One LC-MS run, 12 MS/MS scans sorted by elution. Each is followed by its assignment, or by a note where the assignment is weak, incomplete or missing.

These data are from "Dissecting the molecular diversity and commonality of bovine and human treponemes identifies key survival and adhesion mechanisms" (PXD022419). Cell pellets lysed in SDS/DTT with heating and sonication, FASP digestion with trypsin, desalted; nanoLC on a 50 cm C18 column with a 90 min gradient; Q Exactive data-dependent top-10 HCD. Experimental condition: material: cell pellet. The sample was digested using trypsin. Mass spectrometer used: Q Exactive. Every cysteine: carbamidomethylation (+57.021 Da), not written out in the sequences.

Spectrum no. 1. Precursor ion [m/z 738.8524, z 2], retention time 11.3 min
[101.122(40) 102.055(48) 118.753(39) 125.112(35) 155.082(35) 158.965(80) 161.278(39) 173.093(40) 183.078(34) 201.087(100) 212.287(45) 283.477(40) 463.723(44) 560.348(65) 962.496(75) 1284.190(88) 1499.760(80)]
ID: EAEANAESDKKER
Confidence: 90%
Measured neutral mass: 1475.690 Da
Fragment ions:
102.055 a1+
173.093 a2+
183.078 b2-H2O+
201.087 b2+
560.348 y4+
962.496 y8+

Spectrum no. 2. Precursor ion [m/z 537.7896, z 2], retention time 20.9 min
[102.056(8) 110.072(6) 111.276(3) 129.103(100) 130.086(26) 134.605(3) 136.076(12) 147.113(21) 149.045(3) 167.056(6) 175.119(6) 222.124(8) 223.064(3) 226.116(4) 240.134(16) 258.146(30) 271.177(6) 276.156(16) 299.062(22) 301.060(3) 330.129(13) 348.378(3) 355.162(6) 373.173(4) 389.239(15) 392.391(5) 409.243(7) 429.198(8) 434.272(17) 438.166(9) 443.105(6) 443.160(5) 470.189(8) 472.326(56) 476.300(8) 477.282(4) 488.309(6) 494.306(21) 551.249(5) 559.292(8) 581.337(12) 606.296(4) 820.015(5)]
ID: EKDDVVIEK
Confidence: 99%
Measured neutral mass: 1073.565 Da
Fragment ions:
102.056 a1+
129.103 y1-H2O+
130.086 y1-NH3+
147.113 y1+
240.134 b2-H2O+
258.146 b2+
276.156 y2+
330.129 DDV internal
355.162 b3-H2O+
373.173 b3+
389.239 y3+
429.198 DDVV internal
470.189 b4-H2O+
488.309 y4+

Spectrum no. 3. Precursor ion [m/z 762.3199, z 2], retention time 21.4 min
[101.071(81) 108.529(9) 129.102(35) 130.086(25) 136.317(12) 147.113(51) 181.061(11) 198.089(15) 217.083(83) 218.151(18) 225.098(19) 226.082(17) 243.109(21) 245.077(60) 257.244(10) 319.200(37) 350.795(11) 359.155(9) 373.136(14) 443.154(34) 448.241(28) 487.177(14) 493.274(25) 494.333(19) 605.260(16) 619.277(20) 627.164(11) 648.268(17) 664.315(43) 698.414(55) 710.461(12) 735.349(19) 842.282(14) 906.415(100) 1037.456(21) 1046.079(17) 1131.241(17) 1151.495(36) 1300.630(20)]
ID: DEQNMGNASEETAK
Confidence: 99%
Measured neutral mass: 1522.625 Da
Fragment ions:
101.071 imm(Q)
129.102 y1-H2O+
130.086 y1-NH3+
147.113 y1+
217.083 a2+
218.151 y2+
243.109 QN internal
245.077 b2+
319.200 y3+
373.136 b3+
448.241 y4+
487.177 b4+
664.315 y6+
735.349 y7+
906.415 y9+
1037.456 y10+
1151.495 y11+

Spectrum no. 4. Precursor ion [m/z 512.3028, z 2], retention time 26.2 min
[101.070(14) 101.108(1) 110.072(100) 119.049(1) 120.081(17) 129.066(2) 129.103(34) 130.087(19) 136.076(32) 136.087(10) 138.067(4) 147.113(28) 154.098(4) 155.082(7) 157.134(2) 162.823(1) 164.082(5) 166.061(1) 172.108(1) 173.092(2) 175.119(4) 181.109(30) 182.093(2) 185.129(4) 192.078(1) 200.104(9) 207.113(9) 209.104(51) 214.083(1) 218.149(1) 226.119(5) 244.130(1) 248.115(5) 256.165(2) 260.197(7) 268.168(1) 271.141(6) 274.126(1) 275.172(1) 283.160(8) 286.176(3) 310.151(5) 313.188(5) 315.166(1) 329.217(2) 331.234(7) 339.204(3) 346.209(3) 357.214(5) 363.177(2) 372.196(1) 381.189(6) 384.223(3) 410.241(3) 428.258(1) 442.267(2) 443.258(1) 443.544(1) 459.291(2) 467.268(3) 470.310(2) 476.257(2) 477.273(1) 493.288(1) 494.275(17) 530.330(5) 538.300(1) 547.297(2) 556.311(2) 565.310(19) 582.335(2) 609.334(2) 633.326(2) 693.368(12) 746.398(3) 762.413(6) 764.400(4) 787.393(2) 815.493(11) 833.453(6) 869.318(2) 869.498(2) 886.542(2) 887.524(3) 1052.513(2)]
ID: HATALAQALK
Confidence: 99%
Measured neutral mass: 1022.591 Da
Fragment ions:
101.070 imm(Q)
101.108 imm(K)
110.072 imm(H)
129.103 y1-H2O+
130.087 y1-NH3+
147.113 y1+
155.082 AT-H2O internal
157.134 AL-CO internal
172.108 AQ-CO internal
173.092 AT internal
181.109 a2+
185.129 AL internal
200.104 AQ internal
209.104 b2+
226.119 ATA-H2O internal
244.130 ATA internal
256.165 ALA internal
260.197 y2+
268.168 TAL-H2O internal
271.141 AQA internal
283.160 b6++
286.176 TAL internal
310.151 b3+
313.188 LAQ internal
331.234 y3+
357.214 ATAL internal
363.177 b4-H2O+
381.189 b4+
384.223 ALAQ internal
442.267 y4-NH3+
459.291 y4+
494.275 b5+
530.330 y5+
547.297 b6-H2O+
565.310 b6+
693.368 b7+
746.398 b8-H2O+
764.400 b8+
815.493 y8+
886.542 y9+

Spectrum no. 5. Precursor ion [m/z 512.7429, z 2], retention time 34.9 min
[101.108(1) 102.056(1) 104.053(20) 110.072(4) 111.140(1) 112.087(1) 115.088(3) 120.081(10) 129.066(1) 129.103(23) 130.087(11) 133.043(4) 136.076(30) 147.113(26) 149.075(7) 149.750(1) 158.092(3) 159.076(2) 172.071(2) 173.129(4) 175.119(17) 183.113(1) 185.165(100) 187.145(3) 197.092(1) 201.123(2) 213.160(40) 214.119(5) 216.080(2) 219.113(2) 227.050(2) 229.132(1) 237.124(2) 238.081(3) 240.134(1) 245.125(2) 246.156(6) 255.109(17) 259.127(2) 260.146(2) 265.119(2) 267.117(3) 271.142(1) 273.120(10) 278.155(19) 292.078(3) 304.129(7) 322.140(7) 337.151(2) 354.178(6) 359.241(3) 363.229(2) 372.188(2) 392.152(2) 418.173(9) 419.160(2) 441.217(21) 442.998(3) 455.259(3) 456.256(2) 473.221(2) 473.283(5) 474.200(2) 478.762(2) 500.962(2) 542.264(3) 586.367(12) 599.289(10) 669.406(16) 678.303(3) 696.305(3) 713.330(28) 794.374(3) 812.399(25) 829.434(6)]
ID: MCM[+15.9949]LNIAR
Confidence: 80%
Alternative assignments: M[+15.9949]CMLNIAR, 10%
Measured neutral mass: 1023.471 Da
Fragment ions for the first candidate:
104.053 imm(M)
112.087 imm(R-NH3)
133.043 imm(C(cam))
158.092 y1-NH3+
175.119 y1+
229.132 y2-NH3+
246.156 y2+
292.078 b2+
359.241 y3+
456.256 y4-NH3+
473.283 y4+
586.367 y5+
669.406 y6-CH4SO+
829.434 y7-CH4SO+
Another precursor seems to contribute: VLVNGTYMK [z=2] - y1+ 147.113, b2+ 213.160, y2+ 278.155, y3+ 441.217, y4+ 542.264, y5+ 599.289, y6+ 713.330, y7+ 812.399

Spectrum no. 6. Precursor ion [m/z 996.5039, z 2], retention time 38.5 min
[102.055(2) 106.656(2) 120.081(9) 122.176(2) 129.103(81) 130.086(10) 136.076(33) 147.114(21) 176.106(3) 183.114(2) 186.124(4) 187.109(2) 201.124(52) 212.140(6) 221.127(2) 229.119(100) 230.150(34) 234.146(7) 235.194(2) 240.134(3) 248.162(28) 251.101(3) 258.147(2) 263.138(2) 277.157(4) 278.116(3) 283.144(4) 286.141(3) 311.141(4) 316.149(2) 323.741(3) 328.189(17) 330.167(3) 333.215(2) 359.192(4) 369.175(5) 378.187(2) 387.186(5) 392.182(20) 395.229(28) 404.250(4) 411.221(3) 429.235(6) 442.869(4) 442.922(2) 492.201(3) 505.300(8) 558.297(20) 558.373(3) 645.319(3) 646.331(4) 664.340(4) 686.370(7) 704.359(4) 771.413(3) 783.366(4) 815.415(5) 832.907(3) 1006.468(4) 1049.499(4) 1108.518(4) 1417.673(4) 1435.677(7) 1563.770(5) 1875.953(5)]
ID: VEVTKEEKDYNVYFTK
Confidence: 99%
Measured neutral mass: 1990.993 Da
Fragment ions:
102.055 imm(E)
120.081 imm(F)
129.103 y1-H2O+
130.086 y1-NH3+
136.076 imm(Y)
147.114 y1+
201.124 a2+
229.119 b2+
230.150 y2-H2O+
240.134 KE-H2O internal
248.162 y2+
258.147 KE internal
263.138 VY internal
278.116 YN internal
283.144 YF-CO internal
311.141 YF internal
328.189 b3+
330.167 EVT internal
359.192 TKE internal
369.175 KEE-H2O internal
387.186 KEE internal
395.229 y3+
411.221 b4-H2O+
429.235 b4+
558.297 y4+
645.319 y10-NH3++
686.370 b6+
771.413 y6+
815.415 b7+
832.907 y13++
1049.499 y8+
1417.673 b12-NH3+
1435.677 y11+
1563.770 y12+

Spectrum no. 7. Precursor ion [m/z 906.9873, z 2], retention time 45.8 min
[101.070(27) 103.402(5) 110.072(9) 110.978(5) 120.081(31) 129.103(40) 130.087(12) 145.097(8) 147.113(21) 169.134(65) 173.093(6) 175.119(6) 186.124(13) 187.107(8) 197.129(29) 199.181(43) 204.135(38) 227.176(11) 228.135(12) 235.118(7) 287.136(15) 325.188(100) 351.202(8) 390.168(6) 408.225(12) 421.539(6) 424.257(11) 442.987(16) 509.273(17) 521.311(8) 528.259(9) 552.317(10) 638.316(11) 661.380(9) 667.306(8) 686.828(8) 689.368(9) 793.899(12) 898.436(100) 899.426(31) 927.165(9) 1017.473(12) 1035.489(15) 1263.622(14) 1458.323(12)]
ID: ILPVQVQHPYETGFGK
Confidence: 99%
Measured neutral mass: 1811.960 Da
Fragment ions:
101.070 imm(Q)
110.072 imm(H)
120.081 imm(F)
129.103 y1-H2O+
130.087 y1-NH3+
147.113 y1+
169.134 PV-CO internal
186.124 y2-H2O+
187.107 y2-NH3+
197.129 PV internal
199.181 a2+
204.135 y2+
227.176 b2+
228.135 VQ internal
235.118 HP internal
325.188 PVQ internal
351.202 y3+
390.168 PYE internal
408.225 y4+
424.257 PVQV internal
509.273 y5+
552.317 PVQVQ internal
638.316 y6+
793.899 y14++
898.436 y8+
1017.473 y9-H2O+
1035.489 y9+

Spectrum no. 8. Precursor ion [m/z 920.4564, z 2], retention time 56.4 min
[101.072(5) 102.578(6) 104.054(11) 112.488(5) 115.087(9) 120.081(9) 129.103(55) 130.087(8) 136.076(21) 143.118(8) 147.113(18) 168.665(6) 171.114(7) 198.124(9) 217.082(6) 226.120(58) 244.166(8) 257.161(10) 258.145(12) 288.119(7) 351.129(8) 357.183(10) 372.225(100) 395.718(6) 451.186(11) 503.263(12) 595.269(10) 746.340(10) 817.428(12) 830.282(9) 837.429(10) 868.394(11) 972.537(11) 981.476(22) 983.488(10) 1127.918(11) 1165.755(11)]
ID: KSYTDAMAILENMPQK
Confidence: 90%
Measured neutral mass: 1838.898 Da
Fragment ions:
101.072 imm(Q)
104.054 imm(M)
129.103 y1-H2O+
130.087 y1-NH3+
136.076 imm(Y)
147.113 y1+
198.124 b2-H2O+
217.082 TD internal
226.120 PQ internal
257.161 y2-H2O+
258.145 y2-NH3+
288.119 TDA internal
372.225 y3+
451.186 YTDA internal
503.263 y4+
595.269 b5+
746.340 y6+
868.394 b8+
972.537 y8+
981.476 b9+

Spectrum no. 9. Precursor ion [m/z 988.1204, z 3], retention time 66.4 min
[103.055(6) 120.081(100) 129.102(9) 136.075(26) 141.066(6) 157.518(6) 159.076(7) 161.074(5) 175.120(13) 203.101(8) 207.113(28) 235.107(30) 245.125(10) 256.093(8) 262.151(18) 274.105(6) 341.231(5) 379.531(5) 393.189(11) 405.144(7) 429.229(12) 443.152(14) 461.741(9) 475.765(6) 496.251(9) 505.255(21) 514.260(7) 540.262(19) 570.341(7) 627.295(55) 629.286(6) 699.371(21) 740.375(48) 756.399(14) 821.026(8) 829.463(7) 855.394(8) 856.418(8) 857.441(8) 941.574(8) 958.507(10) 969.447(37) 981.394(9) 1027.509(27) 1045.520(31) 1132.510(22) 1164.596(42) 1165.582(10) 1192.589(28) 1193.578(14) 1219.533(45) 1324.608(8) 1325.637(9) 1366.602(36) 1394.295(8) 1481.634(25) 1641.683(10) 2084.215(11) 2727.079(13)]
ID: RIAGATEGTTSFMGTDFSYNDISFMSR
Confidence: 99%
Measured neutral mass: 2961.339 Da
Fragment ions:
120.081 imm(F)
136.075 imm(Y)
141.066 GT-H2O internal
159.076 GT internal
175.120 y1+
203.101 TT internal
207.113 SF-CO internal
235.107 SF internal
245.125 y2-NH3+
256.093 GTD-H2O internal
262.151 y2+
274.105 GTD internal
341.231 b3+
393.189 y3+
405.144 MGTD internal
429.229 b9++
514.260 b11-H2O++
540.262 y4+
570.341 b6+
627.295 y5+
699.371 b7+
740.375 y6+
756.399 b8+
855.394 y7+
857.441 b9+
958.507 b10+
969.447 y8+
1027.509 b11-H2O+
1045.520 b11+
1132.510 y9+
1164.596 a12+
1192.589 b12+
1219.533 y10+
1366.602 y11+
1481.634 y12+

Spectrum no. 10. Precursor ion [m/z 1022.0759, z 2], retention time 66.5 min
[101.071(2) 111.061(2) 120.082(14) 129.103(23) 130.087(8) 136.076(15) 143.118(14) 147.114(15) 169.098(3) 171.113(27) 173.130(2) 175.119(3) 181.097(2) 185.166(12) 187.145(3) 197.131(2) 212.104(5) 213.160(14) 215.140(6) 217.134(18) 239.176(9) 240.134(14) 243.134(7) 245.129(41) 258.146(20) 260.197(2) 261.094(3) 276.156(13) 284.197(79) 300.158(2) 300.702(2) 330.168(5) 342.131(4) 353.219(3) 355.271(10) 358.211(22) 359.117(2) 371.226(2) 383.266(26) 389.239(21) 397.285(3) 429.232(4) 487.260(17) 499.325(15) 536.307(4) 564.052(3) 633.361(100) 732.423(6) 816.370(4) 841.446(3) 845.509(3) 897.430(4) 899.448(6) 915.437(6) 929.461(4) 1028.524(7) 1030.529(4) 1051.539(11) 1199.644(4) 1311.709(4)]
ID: GIIVLEDNKTDLVPFLEK
Confidence: 99%
Measured neutral mass: 2042.137 Da
Fragment ions:
120.082 imm(F)
129.103 y1-H2O+
130.087 y1-NH3+
143.118 a2+
147.114 y1+
171.113 b2+
185.166 IV-CO internal
213.160 IV internal
215.140 LE-CO internal
217.134 PF-CO internal
243.134 LE internal
245.129 PF internal
258.146 y2-H2O+
276.156 y2+
284.197 b3+
330.168 TDL internal
355.271 a4+
358.211 PFL internal
371.226 y3-H2O+
383.266 b4+
389.239 y3+
429.232 TDLV internal
536.307 y4+
633.361 y5+
732.423 y6+
845.509 y7+
1311.709 b12+

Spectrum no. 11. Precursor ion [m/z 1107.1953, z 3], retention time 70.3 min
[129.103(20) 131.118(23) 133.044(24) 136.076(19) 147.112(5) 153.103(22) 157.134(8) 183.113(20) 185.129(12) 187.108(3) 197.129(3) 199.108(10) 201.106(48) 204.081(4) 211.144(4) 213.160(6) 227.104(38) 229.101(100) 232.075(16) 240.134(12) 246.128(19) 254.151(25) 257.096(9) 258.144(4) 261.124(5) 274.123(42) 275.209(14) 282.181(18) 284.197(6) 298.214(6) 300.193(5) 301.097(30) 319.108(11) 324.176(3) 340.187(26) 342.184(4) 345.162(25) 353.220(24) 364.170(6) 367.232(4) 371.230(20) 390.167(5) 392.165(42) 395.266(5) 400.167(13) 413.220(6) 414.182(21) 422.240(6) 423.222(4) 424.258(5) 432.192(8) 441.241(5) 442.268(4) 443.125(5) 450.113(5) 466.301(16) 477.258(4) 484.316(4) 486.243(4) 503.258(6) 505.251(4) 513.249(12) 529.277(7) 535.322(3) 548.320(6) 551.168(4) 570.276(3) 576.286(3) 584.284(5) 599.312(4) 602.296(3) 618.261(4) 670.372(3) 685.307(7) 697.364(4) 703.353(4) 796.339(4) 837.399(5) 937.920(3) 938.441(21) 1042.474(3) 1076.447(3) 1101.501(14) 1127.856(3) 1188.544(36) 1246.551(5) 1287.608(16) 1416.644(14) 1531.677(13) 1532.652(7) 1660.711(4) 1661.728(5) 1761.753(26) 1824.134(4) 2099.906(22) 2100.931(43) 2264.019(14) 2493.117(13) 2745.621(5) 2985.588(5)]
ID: LCASVLALPMYPELTEDEVSYTCECIKK
Confidence: 95%
Alternative assignments: LCASVALLPMYPELTEDEVSYTCECIKK, 5%
Measured neutral mass: 3318.564 Da
Fragment ions for the first candidate:
129.103 y1-H2O+
133.044 imm(C(cam))
136.076 imm(Y)
147.112 y1+
240.134 ASV-H2O internal
246.128 a2+
258.144 ASV internal
274.123 b2+
275.209 y2+
282.181 ALP internal
284.197 VLA internal
298.214 LAL internal
300.193 SVL internal
301.097 CAS-H2O internal
319.108 CAS internal
340.187 PEL internal
342.184 LPM internal
345.162 b3+
371.230 ASVL internal
390.167 YPE internal
392.165 PMY internal
395.266 LALP internal
413.220 ALPM internal
414.182 b4-H2O+
432.192 b4+
450.113 CEC internal
513.249 b5-H2O+
548.320 y4+
570.276 PELTE internal
618.261 PMYPE internal
685.307 PELTED internal
697.364 b7-H2O+
837.399 y6+
937.920 y15++
938.441 y7+
1042.474 y17-NH3++
1101.501 y8+
1188.544 y9+
1246.551 y20++
1287.608 y10+
1416.644 y11+
1531.677 y12+
1660.711 y13+
1661.728 y13+ M+1
1761.753 y14+
2100.931 y17+
2264.019 y18+

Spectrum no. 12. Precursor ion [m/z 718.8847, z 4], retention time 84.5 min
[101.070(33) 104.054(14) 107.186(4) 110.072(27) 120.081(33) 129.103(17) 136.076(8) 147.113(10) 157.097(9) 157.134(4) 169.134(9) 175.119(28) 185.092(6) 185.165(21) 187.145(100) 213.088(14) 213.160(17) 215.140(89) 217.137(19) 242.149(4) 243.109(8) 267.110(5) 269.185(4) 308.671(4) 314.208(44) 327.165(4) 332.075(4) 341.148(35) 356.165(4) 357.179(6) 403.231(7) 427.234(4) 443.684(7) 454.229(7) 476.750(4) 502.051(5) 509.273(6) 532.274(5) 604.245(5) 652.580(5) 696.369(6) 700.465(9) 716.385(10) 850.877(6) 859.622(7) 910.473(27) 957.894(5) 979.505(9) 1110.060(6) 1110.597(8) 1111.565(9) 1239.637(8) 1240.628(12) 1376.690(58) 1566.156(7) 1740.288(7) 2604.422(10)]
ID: TLVLMPDQLMLQIHESIGHALEIDR
Confidence: 90%
Measured neutral mass: 2871.510 Da
Fragment ions:
101.070 imm(Q)
104.054 imm(M)
110.072 imm(H)
175.119 y1+
185.092 PD-CO internal
185.165 LV-CO internal
187.145 a2+
213.088 PD internal
213.160 LV internal
215.140 b2+
242.149 QL internal
267.110 HE internal
314.208 b3+
341.148 PDQ internal
357.179 DQL internal
403.231 y3+
427.234 y7++
454.229 PDQL internal
532.274 y4+
716.385 y6+
910.473 y8+
979.505 y17-NH3++
1110.597 y10+
1239.637 y11+
1376.690 y12+